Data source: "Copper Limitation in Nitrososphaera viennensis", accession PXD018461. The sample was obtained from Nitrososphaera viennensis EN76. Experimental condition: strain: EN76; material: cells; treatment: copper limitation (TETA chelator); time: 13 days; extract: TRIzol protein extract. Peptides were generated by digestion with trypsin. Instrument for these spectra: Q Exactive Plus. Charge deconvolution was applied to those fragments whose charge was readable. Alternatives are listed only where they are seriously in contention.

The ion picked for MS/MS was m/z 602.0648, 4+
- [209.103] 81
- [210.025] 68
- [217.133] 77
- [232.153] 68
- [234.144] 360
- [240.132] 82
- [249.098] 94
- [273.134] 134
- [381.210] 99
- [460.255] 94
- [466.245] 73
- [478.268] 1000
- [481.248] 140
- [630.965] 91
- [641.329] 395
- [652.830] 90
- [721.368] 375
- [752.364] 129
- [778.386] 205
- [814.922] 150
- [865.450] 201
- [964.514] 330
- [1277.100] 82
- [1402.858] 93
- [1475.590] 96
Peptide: KEHAGTAGLVHGLNIEHYPFSK
Confidence: 0.90
PTMs: none | Bond coverage: 10 of 21 | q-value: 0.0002 | Protein match: Serine hydroxymethyltransferase (glyA, A0A060HMT8) | Residues: 146-167 | Protein's organism: Nitrososphaera viennensis | Measured neutral mass: 2404.230 Da | Order taken from the database: K1-A4, G5-G8, G12-E16, S21-K22
Fragment ions: y(4) (478.268) | y(5) (641.329) | y(12) 2+ (721.368) | y(2) (234.144) | b(10) (964.514) | y(6) (778.386) | b(9) (865.450) | y(12) 3+ (481.248) | b(8) (752.364) | y(3) (381.210) | y(4)-H2O (460.255) | y(11) 2+ (652.830) | b(2)-H2O (240.132) | internal-HA (209.103) | b(4) (466.245)